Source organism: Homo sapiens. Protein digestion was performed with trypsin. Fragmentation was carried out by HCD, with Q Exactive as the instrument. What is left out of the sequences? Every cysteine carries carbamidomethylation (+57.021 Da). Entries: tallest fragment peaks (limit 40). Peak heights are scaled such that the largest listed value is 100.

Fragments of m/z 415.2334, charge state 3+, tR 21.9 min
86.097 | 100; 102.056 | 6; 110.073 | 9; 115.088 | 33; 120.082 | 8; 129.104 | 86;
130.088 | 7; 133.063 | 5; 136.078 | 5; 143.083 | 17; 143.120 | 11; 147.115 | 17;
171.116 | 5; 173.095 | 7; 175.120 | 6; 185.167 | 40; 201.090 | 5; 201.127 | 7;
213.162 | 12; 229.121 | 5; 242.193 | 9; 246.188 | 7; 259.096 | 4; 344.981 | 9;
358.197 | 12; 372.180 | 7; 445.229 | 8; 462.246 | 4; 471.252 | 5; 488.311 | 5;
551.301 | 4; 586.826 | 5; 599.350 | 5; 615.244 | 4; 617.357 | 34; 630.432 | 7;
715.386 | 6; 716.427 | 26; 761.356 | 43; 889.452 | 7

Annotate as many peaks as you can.
86.097 imm L/I, 102.056 imm E, 115.088 a2, 129.104 y1-H2O, 130.088 y1-NH3, 143.083 b2, 147.115 y1, 372.180 y6-H2O++, 445.229 y7++, 586.826 y10++, 615.244 internal-PSDWE, 761.356 y6, 889.452 y7

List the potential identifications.
AAVLKPSDWEK (very high, 99%)

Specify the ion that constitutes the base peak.
The ion imm L/I gives the peak at m/z 86.097; it corresponds to the immonium ion of leucine or isoleucine.